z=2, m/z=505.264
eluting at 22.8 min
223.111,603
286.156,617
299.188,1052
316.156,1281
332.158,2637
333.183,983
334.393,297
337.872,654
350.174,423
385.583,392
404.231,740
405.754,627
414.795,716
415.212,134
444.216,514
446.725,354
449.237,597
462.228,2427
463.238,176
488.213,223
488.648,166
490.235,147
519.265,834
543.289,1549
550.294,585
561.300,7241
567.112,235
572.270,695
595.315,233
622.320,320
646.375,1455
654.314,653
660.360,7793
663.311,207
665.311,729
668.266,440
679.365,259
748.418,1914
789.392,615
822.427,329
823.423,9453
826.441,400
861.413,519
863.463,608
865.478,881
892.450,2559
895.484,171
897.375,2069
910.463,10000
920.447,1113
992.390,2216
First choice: VSYVVESAR [99%]
Mods: none; Formula: C44H72N12O15; Intensity explained: 67%; Backbone bonds with an ion: 6 of 8; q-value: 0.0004; Precursor neutral mass: 1008.513 Da; Order not fixed by the main ion series: S7-R9
Assignments:
223.111,603 "none"
286.156,617 "none"
299.188,1052 "none"
316.156,1281 "y3-NH3"
332.158,2637 "b3-H2O"
333.183,983 "y3"
334.393,297 "none"
337.872,654 "none"
350.174,423 "b3"
385.583,392 "none"
404.231,740 "none"
405.754,627 "none"
414.795,716 "none"
415.212,134 "none"
444.216,514 "y4-H2O"
446.725,354 "y8-H2O^2"
449.237,597 "b4"
462.228,2427 "y4"
463.238,176 "none"
488.213,223 "none"
488.648,166 "none"
490.235,147 "none"
519.265,834 "none"
543.289,1549 "y5-H2O"
550.294,585 "none"
561.300,7241 "y5"
567.112,235 "none"
572.270,695 "none"
595.315,233 "none"
622.320,320 "none"
646.375,1455 "none"
654.314,653 "none"
660.360,7793 "y6"
663.311,207 "none"
665.311,729 "none"
668.266,440 "none"
679.365,259 "none"
748.418,1914 "none"
789.392,615 "none"
822.427,329 "none"
823.423,9453 "y7"
826.441,400 "none"
861.413,519 "none"
863.463,608 "none"
865.478,881 "none"
892.450,2559 "y8-H2O"
895.484,171 "none"
897.375,2069 "none"
910.463,10000 "y8"
920.447,1113 "none"
992.390,2216 "none"

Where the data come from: Enzyme used for proteolysis: trypsin. MS instrument: timsTOF Pro.